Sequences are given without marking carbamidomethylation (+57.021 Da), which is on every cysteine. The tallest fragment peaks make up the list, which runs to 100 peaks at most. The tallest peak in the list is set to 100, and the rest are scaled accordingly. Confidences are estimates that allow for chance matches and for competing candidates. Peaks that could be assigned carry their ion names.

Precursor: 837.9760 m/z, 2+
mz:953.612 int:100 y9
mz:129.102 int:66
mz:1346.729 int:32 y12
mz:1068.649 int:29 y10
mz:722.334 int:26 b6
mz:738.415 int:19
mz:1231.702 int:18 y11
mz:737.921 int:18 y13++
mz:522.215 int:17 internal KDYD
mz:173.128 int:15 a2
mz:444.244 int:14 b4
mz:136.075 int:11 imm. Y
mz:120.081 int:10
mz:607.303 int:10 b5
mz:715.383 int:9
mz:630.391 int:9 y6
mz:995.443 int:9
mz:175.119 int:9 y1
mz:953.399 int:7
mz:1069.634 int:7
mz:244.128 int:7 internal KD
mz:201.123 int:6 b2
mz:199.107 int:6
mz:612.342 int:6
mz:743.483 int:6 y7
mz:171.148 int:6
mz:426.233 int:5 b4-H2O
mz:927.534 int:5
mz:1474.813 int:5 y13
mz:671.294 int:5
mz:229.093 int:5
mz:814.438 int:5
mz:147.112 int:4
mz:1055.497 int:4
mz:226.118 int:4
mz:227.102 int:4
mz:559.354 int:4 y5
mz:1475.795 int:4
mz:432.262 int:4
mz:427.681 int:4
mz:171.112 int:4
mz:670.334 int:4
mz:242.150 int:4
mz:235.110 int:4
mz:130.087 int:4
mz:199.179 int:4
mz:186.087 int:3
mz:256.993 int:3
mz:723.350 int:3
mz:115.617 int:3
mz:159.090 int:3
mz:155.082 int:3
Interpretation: SIKDYDPILATVIAR (confidence 99%)
Mods: none
Calculated monoisotopic mass: 1673.9352 Da
Precursor mass error: +1.3 ppm
Intensity explained: 59%
Bond coverage: 9 of 14
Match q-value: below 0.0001
From protein: Cell shape-determining protein MreC (BATR1942_11775, A0ABM5LZH0)
Position in protein: 108-122
Protein's organism: Bacillus atrophaeus
Measured neutral mass: 1673.937 Da
Residues the ladder does not order: S1-I2, P7-I8, T11-A14

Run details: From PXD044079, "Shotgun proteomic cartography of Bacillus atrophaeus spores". organism=Bacillus atrophaeus ATCC 9372. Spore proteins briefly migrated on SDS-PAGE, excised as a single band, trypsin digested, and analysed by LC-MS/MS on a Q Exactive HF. Recorded for this sample: strain: ATCC 9372; material: spores; extract: SDS-PAGE single band, trypsin digest. Proteins were cut into peptides with trypsin. Recorded on Q Exactive HF.